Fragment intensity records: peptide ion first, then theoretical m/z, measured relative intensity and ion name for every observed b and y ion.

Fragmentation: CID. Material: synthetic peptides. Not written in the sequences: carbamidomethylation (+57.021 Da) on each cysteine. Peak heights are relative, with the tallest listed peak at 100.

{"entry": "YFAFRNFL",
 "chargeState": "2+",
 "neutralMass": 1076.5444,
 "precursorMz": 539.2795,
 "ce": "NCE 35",
 "data": [[311.14, 42.8, "b2"], [382.18, 14.3, "b3"], [457.75, 7.1, "y7 2+"], [473.73, 21.4, "b7 2+"], [549.31, 7.1, "y4"], [696.38, 28.6, "y5"], [767.42, 100.0, "y6"]]}

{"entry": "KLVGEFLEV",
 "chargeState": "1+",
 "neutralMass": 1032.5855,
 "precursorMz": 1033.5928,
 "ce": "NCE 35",
 "data": [[341.25, 3.0, "b3"], [527.32, 13.0, "b5"], [674.39, 24.0, "b6"], [693.35, 2.0, "y6"], [787.47, 61.0, "b7"], [792.41, 5.0, "y7"], [905.50, 7.0, "y8"], [916.51, 100.0, "b8"]]}

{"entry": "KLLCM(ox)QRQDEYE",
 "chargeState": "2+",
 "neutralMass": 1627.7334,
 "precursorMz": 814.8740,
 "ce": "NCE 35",
 "data": [[311.12, 5.0, "y2"], [595.29, 80.0, "b9 2+"], [659.82, 65.0, "b10 2+"], [662.34, 5.0, "b5"], [741.35, 100.0, "b11 2+"], [750.83, 20.0, "y11 2+"], [839.35, 15.0, "y6"], [946.50, 10.0, "b7"], [967.41, 10.0, "y7"], [1114.45, 10.0, "y8"], [1189.58, 10.0, "b9"], [1274.48, 15.0, "y9"], [1387.56, 15.0, "y10"], [1500.65, 10.0, "y11"]]}

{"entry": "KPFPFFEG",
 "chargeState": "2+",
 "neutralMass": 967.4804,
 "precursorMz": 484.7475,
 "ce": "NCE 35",
 "data": [[205.08, 5.0, "y2"], [226.15, 13.0, "b2"], [352.15, 4.0, "y3"], [373.22, 14.0, "b3"], [382.71, 7.0, "b6 2+"], [447.23, 100.0, "b7 2+"], [470.28, 2.0, "b4"], [596.27, 12.0, "y5"], [617.34, 11.0, "b5"], [743.34, 14.0, "y6"], [764.41, 27.0, "b6"], [893.46, 4.0, "b7"]]}

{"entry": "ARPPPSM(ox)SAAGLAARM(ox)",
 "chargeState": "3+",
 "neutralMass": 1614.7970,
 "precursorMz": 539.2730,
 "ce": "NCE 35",
 "data": [[166.05, 3.0, "y1"], [228.15, 5.0, "b2"], [289.16, 2.0, "y5 2+"], [317.67, 3.0, "y6 2+"], [322.15, 11.0, "y2"], [353.19, 8.0, "y7 2+"], [377.19, 2.0, "b7 2+"], [388.71, 2.0, "y8 2+"], [393.19, 42.0, "y3"], [420.71, 5.0, "b8 2+"], [432.22, 3.0, "y9 2+"], [456.22, 58.0, "b9 2+"], [464.23, 44.0, "y4"], [491.74, 100.0, "b10 2+"], [505.74, 10.0, "y10 2+"], [519.30, 7.0, "b5"], [520.25, 29.0, "b11 2+"], [577.31, 94.0, "y5"], [606.34, 2.0, "b6"], [612.31, 90.0, "b13 2+"], [634.33, 52.0, "y6"], [646.31, 1.0, "y13 2+"], [647.83, 30.0, "b14 2+"], [694.84, 25.0, "y14 2+"], [705.37, 33.0, "y7"], [725.88, 72.0, "b15 2+"], [753.37, 2.0, "b7"], [776.41, 2.0, "y8"], [863.44, 2.0, "y9"], [911.44, 4.0, "b9"], [982.48, 2.0, "b10"], [1039.50, 1.0, "b11"]]}

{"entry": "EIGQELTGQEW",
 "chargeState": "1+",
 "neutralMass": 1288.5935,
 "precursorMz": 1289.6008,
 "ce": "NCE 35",
 "data": [[428.21, 6.0, "b4"], [519.22, 2.0, "y4"], [557.26, 5.0, "b5"], [620.27, 21.0, "y5"], [670.34, 11.0, "b6"], [733.35, 27.0, "y6"], [771.39, 15.0, "b7"], [828.41, 9.0, "b8"], [862.39, 12.0, "y7"], [956.47, 43.0, "b9"], [990.45, 5.0, "y8"], [1047.47, 28.0, "y9"], [1085.51, 100.0, "b10"], [1160.56, 2.0, "y10"]]}

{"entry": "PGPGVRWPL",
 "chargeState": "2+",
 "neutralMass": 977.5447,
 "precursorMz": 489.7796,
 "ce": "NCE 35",
 "data": [[155.08, 3.0, "b2"], [229.15, 10.0, "y2"], [309.16, 3.0, "b4"], [375.71, 3.0, "b7 2+"], [408.22, 5.0, "b5"], [412.74, 100.0, "y7 2+"], [415.23, 7.0, "y3"], [424.23, 18.0, "b8 2+"], [441.25, 14.0, "y8 2+"], [564.33, 4.0, "b6"], [571.34, 8.0, "y4"], [670.40, 4.0, "y5"], [727.42, 5.0, "y6"], [750.40, 15.0, "b7"], [824.48, 15.0, "y7"], [847.46, 3.0, "b8"], [881.50, 11.0, "y8"]]}

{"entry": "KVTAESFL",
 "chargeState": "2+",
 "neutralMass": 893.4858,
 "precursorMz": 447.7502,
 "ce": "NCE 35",
 "data": [[132.10, 11.0, "y1"], [228.17, 4.0, "b2"], [279.17, 13.0, "y2"], [329.22, 9.0, "b3"], [366.20, 27.0, "y3"], [382.20, 17.0, "b7 2+"], [400.26, 9.0, "b4"], [495.24, 9.0, "y4"], [529.30, 45.0, "b5"], [566.28, 9.0, "y5"], [616.33, 18.0, "b6"], [667.33, 9.0, "y6"], [763.40, 100.0, "b7"]]}

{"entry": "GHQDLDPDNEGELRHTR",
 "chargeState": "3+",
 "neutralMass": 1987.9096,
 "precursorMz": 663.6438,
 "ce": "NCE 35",
 "data": [[195.09, 9.1, "b2"], [276.17, 1.3, "y2"], [323.15, 6.5, "b3"], [341.71, 7.8, "y5 2+"], [413.23, 6.5, "y3"], [434.74, 16.9, "y7 2+"], [438.17, 7.8, "b4"], [439.69, 2.6, "b8 2+"], [499.26, 1.3, "y8 2+"], [551.26, 10.4, "b5"], [556.28, 61.0, "y9 2+"], [613.80, 2.6, "y10 2+"], [654.26, 19.5, "b12 2+"], [682.41, 5.2, "y5"], [719.84, 20.8, "y12 2+"], [776.38, 26.0, "y13 2+"], [833.89, 58.4, "y14 2+"], [868.47, 2.6, "y7"], [878.36, 5.2, "b8"], [897.92, 100.0, "y15 2+"], [1111.56, 1.3, "y9"], [1121.45, 1.3, "b10"]]}

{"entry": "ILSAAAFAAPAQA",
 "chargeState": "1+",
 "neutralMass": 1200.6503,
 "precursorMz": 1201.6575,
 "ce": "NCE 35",
 "data": [[386.20, 5.0, "y4"], [457.24, 13.0, "y5"], [527.32, 4.0, "b6"], [674.39, 4.0, "b7"], [675.35, 8.0, "y7"], [745.42, 25.0, "b8"], [816.46, 100.0, "b9"], [817.42, 10.0, "y9"], [913.51, 8.0, "b10"], [975.49, 4.0, "y11"], [984.55, 7.0, "b11"], [1112.61, 45.0, "b12"]]}

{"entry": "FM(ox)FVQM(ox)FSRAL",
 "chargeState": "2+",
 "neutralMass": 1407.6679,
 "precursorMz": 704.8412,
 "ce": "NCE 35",
 "data": [[295.11, 19.0, "b2"], [359.24, 14.0, "y3"], [442.18, 16.0, "b3"], [446.27, 17.0, "y4"], [484.26, 3.0, "y8 2+"], [541.25, 16.0, "b4"], [557.79, 11.0, "y9 2+"], [593.34, 19.0, "y5"], [603.78, 57.0, "b9 2+"], [631.31, 11.0, "y10 2+"], [639.29, 100.0, "b10 2+"], [669.31, 18.0, "b5"], [740.38, 20.0, "y6"], [816.34, 9.0, "b6"], [868.43, 46.0, "y7"], [963.41, 10.0, "b7"], [967.50, 19.0, "y8"], [1050.44, 10.0, "b8"], [1114.57, 53.0, "y9"], [1206.54, 3.0, "b9"], [1277.58, 2.0, "b10"]]}